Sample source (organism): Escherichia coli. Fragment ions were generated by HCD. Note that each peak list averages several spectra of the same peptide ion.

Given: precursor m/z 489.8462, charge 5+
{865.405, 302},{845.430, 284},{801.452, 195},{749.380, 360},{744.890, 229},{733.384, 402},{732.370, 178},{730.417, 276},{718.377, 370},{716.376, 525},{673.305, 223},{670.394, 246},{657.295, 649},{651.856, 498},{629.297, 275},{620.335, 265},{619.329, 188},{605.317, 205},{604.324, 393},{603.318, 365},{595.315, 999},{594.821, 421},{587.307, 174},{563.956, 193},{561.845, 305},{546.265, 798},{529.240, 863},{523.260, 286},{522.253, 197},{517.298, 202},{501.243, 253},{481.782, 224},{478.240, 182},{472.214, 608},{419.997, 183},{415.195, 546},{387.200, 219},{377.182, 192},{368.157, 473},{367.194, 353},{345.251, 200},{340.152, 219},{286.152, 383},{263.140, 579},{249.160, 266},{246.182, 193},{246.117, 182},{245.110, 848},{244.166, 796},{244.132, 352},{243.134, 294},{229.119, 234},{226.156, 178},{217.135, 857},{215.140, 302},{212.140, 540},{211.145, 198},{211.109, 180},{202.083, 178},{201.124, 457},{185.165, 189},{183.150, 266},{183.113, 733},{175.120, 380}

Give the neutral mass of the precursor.
2444.195 Da = 5 × (m/z − 1.00728).

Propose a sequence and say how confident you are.
REEGGQVSNWLHNHANVGDVVK
ID confidence: very strong

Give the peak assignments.
595.315,y11++
529.240,b5
657.295,b6
472.214,b4
415.195,b3
651.856,y12++
286.152,b2
845.430,y15++
730.417,y7
629.297,a6
501.243,a5
744.890,y13++
387.200,a3
517.298,y5
345.251,y3
801.452,y8
246.182,y2
563.956,y15+++